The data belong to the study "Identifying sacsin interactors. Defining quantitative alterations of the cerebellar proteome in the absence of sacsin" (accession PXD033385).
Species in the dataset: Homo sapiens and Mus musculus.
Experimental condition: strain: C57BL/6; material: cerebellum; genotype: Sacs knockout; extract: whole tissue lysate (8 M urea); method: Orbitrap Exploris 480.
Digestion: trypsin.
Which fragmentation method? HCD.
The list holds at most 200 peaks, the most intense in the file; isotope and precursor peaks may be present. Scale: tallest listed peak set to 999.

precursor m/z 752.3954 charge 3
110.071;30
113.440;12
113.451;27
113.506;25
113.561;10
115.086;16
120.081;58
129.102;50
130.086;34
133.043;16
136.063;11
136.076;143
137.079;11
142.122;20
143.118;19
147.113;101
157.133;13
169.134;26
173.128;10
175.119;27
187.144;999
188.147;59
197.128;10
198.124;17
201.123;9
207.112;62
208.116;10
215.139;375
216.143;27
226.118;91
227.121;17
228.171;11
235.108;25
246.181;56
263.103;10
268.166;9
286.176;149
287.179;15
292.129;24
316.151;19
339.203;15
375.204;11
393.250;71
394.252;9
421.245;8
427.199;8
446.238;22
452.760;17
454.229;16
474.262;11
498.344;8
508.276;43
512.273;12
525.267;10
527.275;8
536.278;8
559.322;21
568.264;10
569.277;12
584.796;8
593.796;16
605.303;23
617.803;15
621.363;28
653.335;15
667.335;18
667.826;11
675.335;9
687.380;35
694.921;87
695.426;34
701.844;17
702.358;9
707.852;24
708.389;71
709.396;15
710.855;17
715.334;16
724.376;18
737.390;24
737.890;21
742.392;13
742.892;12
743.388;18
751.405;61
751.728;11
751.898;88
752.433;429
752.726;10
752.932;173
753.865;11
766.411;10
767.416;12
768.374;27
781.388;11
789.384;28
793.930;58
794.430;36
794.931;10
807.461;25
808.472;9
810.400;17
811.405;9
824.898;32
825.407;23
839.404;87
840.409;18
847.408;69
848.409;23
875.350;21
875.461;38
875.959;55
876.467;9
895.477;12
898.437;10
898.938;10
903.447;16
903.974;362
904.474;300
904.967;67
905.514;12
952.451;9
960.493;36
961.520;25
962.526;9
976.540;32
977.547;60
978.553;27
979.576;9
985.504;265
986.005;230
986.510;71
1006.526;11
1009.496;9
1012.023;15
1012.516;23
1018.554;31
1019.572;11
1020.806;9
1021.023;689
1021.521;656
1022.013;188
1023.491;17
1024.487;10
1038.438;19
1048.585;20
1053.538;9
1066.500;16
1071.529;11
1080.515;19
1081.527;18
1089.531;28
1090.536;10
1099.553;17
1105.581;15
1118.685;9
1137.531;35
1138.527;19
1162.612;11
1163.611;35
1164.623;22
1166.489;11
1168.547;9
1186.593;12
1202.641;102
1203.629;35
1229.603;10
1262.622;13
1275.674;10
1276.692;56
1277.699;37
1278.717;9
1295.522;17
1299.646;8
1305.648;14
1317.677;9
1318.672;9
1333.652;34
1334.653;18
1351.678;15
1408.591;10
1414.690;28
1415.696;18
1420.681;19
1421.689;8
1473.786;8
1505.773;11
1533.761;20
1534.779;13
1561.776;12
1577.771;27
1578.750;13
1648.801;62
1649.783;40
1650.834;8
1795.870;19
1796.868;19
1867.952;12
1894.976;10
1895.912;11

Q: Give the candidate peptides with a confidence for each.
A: TIAYGYIRDPSGGPVSLDFVK
Est. probability: 0.99
Alternative assignments: none

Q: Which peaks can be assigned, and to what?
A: 147.113 (y1), 246.181 (y2), 393.250 (y3), 197.128 (y3++), 508.276 (y4), 621.363 (y5), 708.389 (y6), 807.461 (y7), 452.760 (y8++), 1018.554 (y10), 1105.581 (y11), 1202.641 (y12), 1317.677 (y13), 737.390 (y14++), 793.930 (y15++), 875.461 (y16++), 903.974 (y17++), 985.504 (y18++), 1021.023 (y19++), 215.139 (b2), 286.176 (b3), 1053.538 (b9), 527.275 (b9++), 129.102 (y1-H2O), 130.086 (y1-NH3), 228.171 (y2-H2O), 1299.646 (y13-H2O), 1012.023 (y19-H2O++), 1012.516 (y19-NH3++), 268.166 (b3-H2O), 1333.652 (b13-H2O), 667.335 (b13-H2O++), 667.826 (b13-NH3++), 187.144 (a2), 173.128 (internal-SL-CO), 201.123 (internal-SL), 207.112 (internal-AY-CO), 235.108 (internal-AY), 263.103 (internal-DF), 292.129 (internal-AYG), 316.151 (internal-SLD), 512.273 (internal-PVSLD), 120.081 (F immonium), 136.076 (Y immonium), 137.079 (Y immonium 13C), 188.147 (a2 13C), 208.116 (internal-AY-CO 13C), 216.143 (b2 13C), 287.179 (b3 13C), 394.252 (y3 13C), 709.396 (y6 13C), 737.890 (y14++ 13C), 794.430 (y15++ 13C), 794.931 (y15++ 13C2), 808.472 (y7 13C), 875.959 (y16++ 13C), 876.467 (y16++ 13C2), 904.474 (y17++ 13C), 986.005 (y18++ 13C), 986.510 (y18++ 13C2), 1021.521 (y19++ 13C), 1022.013 (y19++ 13C2), 1318.672 (y13 13C), 1334.653 (b13-H2O 13C)

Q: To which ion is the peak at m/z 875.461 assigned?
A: m/z 875.461 is y16++: the last 16 residues (YIRDPSGGPVSLDFVK), charge 2+.